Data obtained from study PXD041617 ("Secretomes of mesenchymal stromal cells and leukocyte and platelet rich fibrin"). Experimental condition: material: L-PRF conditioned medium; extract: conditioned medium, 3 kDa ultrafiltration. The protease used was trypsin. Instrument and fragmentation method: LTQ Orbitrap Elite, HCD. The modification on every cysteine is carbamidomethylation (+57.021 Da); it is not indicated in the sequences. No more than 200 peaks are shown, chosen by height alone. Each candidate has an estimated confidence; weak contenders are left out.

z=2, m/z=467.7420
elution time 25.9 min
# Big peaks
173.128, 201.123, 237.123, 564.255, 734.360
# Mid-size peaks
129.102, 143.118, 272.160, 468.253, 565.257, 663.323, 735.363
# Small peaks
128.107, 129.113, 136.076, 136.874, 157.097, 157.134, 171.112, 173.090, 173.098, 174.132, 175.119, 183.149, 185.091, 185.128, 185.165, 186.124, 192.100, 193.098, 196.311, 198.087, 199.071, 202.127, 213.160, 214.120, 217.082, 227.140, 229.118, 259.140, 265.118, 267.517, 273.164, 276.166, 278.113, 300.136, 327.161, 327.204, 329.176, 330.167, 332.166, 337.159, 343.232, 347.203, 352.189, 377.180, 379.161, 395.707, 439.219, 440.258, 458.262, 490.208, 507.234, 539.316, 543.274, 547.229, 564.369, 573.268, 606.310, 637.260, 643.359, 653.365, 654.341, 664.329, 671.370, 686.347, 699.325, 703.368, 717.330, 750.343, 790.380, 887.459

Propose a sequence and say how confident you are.
SIAVGCATR (very strong)

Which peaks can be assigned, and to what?
y1 +R 175.119
y2 +T 276.166
y3 +A 347.203
y4 +C 507.234
y5 +G 564.255
y6 +V 663.323
y6^2+ 332.166
y7 +A 734.360
b2 +SI 201.123
b3 +A 272.160
y2-17 259.140
y4-17 490.208
y5-17 547.229
y7-17 717.330
a2 173.128
internal VG-28 129.102
internal AV-28 143.118
internal VG 157.097
internal IA-28 157.134
internal AV 171.112
internal AT 173.090
internal IA 185.128
imm. R 129.113
a2 13C 174.132
b2 13C 202.127
b3 13C 273.164
y5 13C 565.257
y6 13C 664.329
y7 13C 735.363

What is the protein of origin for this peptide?
Transketolase (TKT, P29401), residues 371 to 379.

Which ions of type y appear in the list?
y1, y2, y3, y4, y5, y6 and y7.

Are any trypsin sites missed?
None were missed.